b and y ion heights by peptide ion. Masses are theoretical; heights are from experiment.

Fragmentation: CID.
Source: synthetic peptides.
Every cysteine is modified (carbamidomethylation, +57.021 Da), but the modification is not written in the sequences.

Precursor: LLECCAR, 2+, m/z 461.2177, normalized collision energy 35
Mz=695.260 intensity=100 ion=y5
Mz=227.175 intensity=33 ion=b2
Mz=566.217 intensity=26 ion=y4
Mz=348.134 intensity=12 ion=y5²⁺
Mz=356.218 intensity=8 ion=b3
Mz=406.187 intensity=8 ion=y3
Mz=404.676 intensity=7 ion=y6²⁺
Mz=808.344 intensity=5 ion=y6
Mz=516.249 intensity=3 ion=b4

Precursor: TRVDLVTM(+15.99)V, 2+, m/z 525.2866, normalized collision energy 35
Mz=684.404 intensity=100 ion=b6
Mz=466.747 intensity=76 ion=b8²⁺
Mz=366.169 intensity=72 ion=y3
Mz=785.452 intensity=32 ion=b7
Mz=265.122 intensity=20 ion=y2
Mz=585.336 intensity=16 ion=b5
Mz=465.238 intensity=13 ion=y4
Mz=932.487 intensity=13 ion=b8
Mz=472.251 intensity=5 ion=b4
Mz=792.417 intensity=4 ion=y7
Mz=578.322 intensity=3 ion=y5
Mz=258.156 intensity=2 ion=b2
Mz=357.224 intensity=2 ion=b3
Mz=393.229 intensity=1 ion=b7²⁺
Mz=693.349 intensity=1 ion=y6

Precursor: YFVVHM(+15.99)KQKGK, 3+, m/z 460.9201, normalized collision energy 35
Mz=535.811 intensity=100 ion=y9²⁺
Mz=609.345 intensity=30 ion=y10²⁺
Mz=311.139 intensity=27 ion=b2
Mz=486.276 intensity=18 ion=y8²⁺
Mz=436.742 intensity=12 ion=y7²⁺
Mz=368.213 intensity=6 ion=y6²⁺
Mz=410.207 intensity=5 ion=b3
Mz=589.313 intensity=5 ion=b9²⁺
Mz=617.824 intensity=5 ion=b10²⁺
Mz=397.189 intensity=2 ion=b6²⁺
Mz=646.335 intensity=2 ion=b5
Mz=147.113 intensity=1 ion=y1
Mz=204.134 intensity=1 ion=y2
Mz=509.276 intensity=1 ion=b4
Mz=588.383 intensity=1 ion=y5